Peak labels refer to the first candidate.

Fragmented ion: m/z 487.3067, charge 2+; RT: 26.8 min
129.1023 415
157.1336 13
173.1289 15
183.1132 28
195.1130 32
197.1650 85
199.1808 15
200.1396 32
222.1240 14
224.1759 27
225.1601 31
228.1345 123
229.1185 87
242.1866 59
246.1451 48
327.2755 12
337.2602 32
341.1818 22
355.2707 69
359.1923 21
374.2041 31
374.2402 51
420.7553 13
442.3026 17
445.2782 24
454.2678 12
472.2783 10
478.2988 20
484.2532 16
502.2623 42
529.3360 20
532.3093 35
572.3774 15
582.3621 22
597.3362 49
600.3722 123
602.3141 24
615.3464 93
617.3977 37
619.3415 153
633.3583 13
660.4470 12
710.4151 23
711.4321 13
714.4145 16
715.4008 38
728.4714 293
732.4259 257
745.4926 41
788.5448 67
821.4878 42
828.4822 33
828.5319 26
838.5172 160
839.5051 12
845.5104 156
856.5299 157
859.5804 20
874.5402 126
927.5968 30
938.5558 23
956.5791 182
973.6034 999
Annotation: 200.1396 is int(AK), 224.1759 is b_2-H2O, 225.1601 is b_2-NH3, 228.1345 is y_2-H2O, 229.1185 is y_2-NH3, 242.1866 is b_2, 246.1451 is y_2, 327.2755 is a_3, 337.2602 is b_3-H2O, 355.2707 is b_3, 359.1923 is int(ISSA), 374.2041 is int(SSAK), 374.2402 is y_3, 442.3026 is b_4, 445.2782 is y_4, 478.2988 is precursor-H2O++, 529.3360 is b_5, 532.3093 is y_5, 572.3774 is a_6, 582.3621 is b_6-H2O, 600.3722 is b_6, 602.3141 is y_6-NH3, 619.3415 is y_6, 714.4145 is y_7-H2O, 715.4008 is y_7-NH3, 728.4714 is b_7, 732.4259 is y_7, 828.4822 is y_8-NH3, 828.5319 is a_8, 838.5172 is b_8-H2O, 839.5051 is b_8-NH3, 845.5104 is y_8, 856.5299 is b_8, 973.6034 is precursor
Top candidate: KLISSAKQV
Conf.: 0.99
Molecular formula: C43H80N12O13 | Calculated mass: 972.5968 Da | Precursor error: +2.1 ppm | Share of listed intensity explained: 68% | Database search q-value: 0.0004 | Observed mass: 972.599 Da

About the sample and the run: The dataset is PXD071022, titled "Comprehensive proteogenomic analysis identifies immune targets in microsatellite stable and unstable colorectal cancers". The sample was obtained from Homo sapiens. The sample: material: primary tumor tissue (colon); clinical group: colorectal adenocarcinoma; extract: HLA class I peptides (W6/32 immunoprecipitation). These peptides were analyzed without prior protease digestion. The spectra were recorded on Orbitrap Ascend.